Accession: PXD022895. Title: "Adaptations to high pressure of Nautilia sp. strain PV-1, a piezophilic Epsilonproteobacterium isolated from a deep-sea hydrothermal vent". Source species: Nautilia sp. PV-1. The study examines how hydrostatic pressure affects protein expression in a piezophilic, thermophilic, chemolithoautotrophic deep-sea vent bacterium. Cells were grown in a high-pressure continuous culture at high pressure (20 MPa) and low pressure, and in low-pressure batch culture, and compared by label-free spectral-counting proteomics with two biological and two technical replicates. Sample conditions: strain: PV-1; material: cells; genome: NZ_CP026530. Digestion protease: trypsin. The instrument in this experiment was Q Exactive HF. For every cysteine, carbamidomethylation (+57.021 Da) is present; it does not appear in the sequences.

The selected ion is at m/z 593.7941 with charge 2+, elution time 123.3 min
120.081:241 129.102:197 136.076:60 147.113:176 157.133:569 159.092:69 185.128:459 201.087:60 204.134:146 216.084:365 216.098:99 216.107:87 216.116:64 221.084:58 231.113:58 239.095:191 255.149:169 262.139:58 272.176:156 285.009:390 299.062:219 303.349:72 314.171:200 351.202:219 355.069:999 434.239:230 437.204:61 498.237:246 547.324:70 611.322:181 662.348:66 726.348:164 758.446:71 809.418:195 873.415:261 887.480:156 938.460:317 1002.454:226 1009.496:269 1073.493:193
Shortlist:
  IAEFDIM[Oxidation]FGK, 99%
Modifications: oxidation on M7; Chemical formula: C55H83N11O16S; Calculated mass: 1185.5740 Da; Share of listed intensity explained: 58%; Backbone bonds with an ion: 9 of 9; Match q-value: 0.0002; Neutral mass: 1185.574 Da; Order taken from the database: none
Fragment matches:
120.081 241 imm(F)
129.102 197 y1-H2O
136.076 60 n/a
147.113 176 y1
157.133 569 a2
159.092 69 n/a
185.128 459 b2
201.087 60 internal AE
204.134 146 y2
216.084 365 n/a
216.098 99 n/a
216.107 87 n/a
216.116 64 n/a
221.084 58 n/a
231.113 58 n/a
239.095 191 n/a
255.149 169 n/a
262.139 58 n/a
272.176 156 n/a
285.009 390 n/a
299.062 219 n/a
303.349 72 n/a
314.171 200 b3
351.202 219 y3
355.069 999 n/a
434.239 230 y4-CH4SO
437.204 61 n/a
498.237 246 y4
547.324 70 y5-CH4SO
611.322 181 y5
662.348 66 y6-CH4SO
726.348 164 y6
758.446 71 n/a
809.418 195 y7-CH4SO
873.415 261 y7
887.480 156 n/a
938.460 317 y8-CH4SO
1002.454 226 y8
1009.496 269 y9-CH4SO
1073.493 193 y9